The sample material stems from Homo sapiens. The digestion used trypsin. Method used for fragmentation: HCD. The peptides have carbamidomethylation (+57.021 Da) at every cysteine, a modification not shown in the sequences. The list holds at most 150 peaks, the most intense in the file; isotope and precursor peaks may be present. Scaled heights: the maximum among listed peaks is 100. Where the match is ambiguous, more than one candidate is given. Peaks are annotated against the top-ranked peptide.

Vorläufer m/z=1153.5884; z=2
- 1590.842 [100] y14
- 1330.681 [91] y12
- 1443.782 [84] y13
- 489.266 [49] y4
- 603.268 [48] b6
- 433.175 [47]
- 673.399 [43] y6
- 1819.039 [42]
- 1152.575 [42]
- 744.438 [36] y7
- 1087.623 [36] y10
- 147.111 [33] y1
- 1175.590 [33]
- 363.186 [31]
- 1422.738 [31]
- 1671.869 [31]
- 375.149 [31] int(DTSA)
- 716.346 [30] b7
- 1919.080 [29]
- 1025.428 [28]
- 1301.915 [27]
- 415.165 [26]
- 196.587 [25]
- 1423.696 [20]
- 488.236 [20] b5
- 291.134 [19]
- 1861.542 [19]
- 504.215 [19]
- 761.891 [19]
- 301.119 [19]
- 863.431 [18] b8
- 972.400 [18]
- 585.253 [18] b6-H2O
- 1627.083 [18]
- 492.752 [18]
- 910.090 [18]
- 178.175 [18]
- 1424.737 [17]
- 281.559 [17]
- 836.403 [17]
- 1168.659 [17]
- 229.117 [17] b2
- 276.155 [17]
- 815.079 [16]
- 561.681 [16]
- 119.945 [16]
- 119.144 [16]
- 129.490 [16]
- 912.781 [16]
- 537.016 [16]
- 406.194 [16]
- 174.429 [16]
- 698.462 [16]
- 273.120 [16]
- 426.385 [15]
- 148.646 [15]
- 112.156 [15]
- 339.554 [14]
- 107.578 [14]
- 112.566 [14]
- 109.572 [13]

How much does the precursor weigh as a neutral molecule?
Multiplying (m/z − 1.00728) by 2 gives a neutral mass of 2305.162 Da.

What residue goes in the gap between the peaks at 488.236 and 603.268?
Here the gap is 115.032, a match for aspartate (D) with its residue mass of 115.027.

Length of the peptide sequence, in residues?
21 residues.

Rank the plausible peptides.
LDTSADLFLDQTELAAINLDK
P(correct): 0.99